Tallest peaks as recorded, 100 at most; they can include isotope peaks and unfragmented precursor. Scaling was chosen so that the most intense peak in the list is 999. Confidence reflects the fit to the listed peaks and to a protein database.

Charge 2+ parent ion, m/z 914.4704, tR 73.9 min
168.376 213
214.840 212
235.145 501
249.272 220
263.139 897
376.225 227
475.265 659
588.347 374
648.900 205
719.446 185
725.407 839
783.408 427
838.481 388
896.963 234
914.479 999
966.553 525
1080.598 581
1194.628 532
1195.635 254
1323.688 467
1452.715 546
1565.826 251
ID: VYLEENNGALHISNVR 0.99
Modifications: none
Chemical formula: C79H126N24O26
Calculated mass: 1826.9275 Da
Error: -0.7 ppm
Backbone bonds with an ion: 10 of 15
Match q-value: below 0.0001
Taxon: Mus musculus
Neutral mass: 1826.926 Da
Order not shown by the fragments: V1-Y2, G8-A9, S13-R16
Assignments:
- a2, 235.145
- b2, 263.139
- b3, 376.225
- y4, 475.265
- y5, 588.347
- y6, 725.407
- y14^2+, 783.408
- y7, 838.481
- precursor^2+, 914.479
- y9, 966.553
- y10, 1080.598
- y11, 1194.628
- y11 M+1, 1195.635
- y12, 1323.688
- y13, 1452.715
- y14, 1565.826

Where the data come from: Species of origin: Mus musculus. The protein sample was treated with trypsin for digestion. Fragmentation by HCD; spectra measured on Orbitrap Exploris 480.